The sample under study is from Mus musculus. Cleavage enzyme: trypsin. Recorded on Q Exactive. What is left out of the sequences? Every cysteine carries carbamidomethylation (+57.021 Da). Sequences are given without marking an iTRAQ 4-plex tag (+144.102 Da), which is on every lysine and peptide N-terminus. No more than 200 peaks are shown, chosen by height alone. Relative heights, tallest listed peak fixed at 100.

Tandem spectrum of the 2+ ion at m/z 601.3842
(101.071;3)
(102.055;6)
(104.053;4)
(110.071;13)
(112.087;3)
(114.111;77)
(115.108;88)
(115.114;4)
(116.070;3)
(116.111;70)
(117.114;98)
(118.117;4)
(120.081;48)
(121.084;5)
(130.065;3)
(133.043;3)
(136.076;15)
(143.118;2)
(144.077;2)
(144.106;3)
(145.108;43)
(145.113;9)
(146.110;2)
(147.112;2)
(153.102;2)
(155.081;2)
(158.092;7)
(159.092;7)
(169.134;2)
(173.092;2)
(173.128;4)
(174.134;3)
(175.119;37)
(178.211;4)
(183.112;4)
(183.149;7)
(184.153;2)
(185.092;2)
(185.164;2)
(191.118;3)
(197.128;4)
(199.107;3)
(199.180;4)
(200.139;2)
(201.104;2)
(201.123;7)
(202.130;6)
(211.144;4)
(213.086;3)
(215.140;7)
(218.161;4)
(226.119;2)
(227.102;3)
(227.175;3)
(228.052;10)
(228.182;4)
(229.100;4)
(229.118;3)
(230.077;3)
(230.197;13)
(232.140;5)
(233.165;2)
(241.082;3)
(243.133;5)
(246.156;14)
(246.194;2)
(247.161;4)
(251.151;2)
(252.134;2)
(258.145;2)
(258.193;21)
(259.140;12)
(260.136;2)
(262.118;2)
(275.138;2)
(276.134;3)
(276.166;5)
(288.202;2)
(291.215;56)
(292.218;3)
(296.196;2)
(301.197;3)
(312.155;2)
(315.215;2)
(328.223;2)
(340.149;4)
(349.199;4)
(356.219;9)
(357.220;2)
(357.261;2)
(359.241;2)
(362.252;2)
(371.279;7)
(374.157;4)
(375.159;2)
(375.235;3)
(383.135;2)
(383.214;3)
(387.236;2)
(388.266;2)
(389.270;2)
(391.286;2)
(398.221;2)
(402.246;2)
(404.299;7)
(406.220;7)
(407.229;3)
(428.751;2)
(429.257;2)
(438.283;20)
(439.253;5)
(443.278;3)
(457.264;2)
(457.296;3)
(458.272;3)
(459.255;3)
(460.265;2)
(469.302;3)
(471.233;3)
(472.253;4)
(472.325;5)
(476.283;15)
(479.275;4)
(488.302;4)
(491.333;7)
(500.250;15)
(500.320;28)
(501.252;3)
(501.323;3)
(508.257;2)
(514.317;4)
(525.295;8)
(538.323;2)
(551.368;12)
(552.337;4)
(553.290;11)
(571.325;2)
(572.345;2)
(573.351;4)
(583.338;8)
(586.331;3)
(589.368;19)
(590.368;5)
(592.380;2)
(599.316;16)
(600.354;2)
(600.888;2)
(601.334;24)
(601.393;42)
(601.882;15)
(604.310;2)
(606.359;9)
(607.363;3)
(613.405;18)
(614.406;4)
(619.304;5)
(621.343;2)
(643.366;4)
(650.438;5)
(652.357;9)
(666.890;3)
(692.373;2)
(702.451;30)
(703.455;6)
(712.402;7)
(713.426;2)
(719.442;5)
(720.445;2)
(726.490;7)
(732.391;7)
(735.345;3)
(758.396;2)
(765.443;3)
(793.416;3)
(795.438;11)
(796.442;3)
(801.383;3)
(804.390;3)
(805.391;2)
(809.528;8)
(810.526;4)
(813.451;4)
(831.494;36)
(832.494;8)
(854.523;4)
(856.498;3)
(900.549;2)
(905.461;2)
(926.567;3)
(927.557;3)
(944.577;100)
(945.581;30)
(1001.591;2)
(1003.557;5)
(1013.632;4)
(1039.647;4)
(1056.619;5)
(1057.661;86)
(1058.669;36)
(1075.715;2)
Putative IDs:
#1 ILELLTVTR [99%]
Modifications: only the fixed ones
Mass error: -2.1 ppm
Share of listed intensity explained: 48%
Bonds covered: 8 of 8
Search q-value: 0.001
Observed mass: 1200.754 Da
Residues the ladder does not order: none
Assignments: y1 175.119, y2 276.166, y3 375.235, y4 476.283, y5 589.368, y6 702.451, y7 831.494, y8 944.577, b1 258.193, b2 371.279, b3 500.320, b4 613.405, b5 726.490, y1-NH3 158.092, y2-NH3 259.140, y4-H2O 458.272, y4-NH3 459.255, y5-NH3 572.345, y8-H2O 926.567, y8-NH3 927.557, b6-H2O 809.528, a1 230.197, a3 472.325, precursor-H2O^2 592.380, LLT internal 328.223, LEL internal 356.219, ELLT internal 457.264, LELL internal 469.302, immonium E 102.055, immonium R-NH3 112.087, whole tag 145.108, tag reporter 114.111, tag reporter 115.108, tag reporter 115.114, tag reporter 116.111, tag reporter 117.114, tag reporter 13C 118.117, whole tag 13C 146.110, LEL internal 13C 357.220, b3 13C 501.323, y5 13C 590.368, b4 13C 614.406, y6 13C 703.455, b6-H2O 13C 810.526, y7 13C 832.494, y8 13C 945.581